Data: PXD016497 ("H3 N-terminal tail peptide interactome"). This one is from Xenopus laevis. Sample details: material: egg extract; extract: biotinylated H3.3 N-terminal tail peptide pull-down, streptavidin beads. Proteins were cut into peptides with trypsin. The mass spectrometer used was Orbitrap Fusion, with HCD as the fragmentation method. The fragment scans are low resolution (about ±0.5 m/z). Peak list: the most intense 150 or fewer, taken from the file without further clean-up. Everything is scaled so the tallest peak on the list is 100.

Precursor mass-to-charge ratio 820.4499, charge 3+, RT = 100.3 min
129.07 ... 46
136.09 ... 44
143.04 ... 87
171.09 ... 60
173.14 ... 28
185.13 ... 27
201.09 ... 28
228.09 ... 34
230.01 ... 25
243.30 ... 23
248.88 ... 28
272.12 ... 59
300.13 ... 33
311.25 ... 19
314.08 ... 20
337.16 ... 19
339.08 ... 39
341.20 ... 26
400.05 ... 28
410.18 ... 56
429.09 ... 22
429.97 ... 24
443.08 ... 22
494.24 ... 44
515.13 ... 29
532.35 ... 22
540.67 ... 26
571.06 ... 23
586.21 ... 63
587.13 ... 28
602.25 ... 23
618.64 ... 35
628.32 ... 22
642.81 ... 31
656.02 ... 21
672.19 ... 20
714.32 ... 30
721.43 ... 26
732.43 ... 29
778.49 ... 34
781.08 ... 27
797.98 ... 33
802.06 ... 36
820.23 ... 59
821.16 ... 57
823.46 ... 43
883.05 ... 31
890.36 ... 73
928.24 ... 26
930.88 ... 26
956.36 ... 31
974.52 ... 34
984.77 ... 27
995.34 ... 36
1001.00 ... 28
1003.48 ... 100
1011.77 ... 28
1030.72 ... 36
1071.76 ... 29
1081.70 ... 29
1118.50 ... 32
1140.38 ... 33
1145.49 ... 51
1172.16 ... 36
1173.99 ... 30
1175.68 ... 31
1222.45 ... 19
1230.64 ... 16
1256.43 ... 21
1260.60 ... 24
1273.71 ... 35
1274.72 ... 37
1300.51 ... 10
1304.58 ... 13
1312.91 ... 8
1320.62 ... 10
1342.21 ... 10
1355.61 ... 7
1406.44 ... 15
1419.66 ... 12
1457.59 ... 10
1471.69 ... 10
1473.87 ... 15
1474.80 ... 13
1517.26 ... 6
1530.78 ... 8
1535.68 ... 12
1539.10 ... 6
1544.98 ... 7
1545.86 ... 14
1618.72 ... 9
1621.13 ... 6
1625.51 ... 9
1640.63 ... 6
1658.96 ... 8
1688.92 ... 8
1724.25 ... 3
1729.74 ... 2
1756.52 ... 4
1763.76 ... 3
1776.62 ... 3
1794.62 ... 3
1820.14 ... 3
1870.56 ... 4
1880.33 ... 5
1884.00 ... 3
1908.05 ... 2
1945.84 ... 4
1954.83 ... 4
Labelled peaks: y1-H2O = 129.07 | a2 = 143.04 | b2 = 171.09 | b3 = 228.09 | b5 = 400.05 | b7 or y13-H2O++ = 628.32 | b15++ = 672.19 | y9 = 890.36 | y20++ = 974.52 | y10 = 1003.48 | y21++ = 1030.72 | y24++ = 1145.49 | y13 = 1273.71 | y15 = 1473.87 | y15 M+1 = 1474.80 | y16 = 1544.98
Peptide candidates:
1. GIGGDLDSSLASLVGNLGISASTVKK 90%
Calculated monoisotopic mass: 2458.3279 Da
Backbone bonds with an ion: 10 of 25
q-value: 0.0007
Measured neutral mass: 2458.328 Da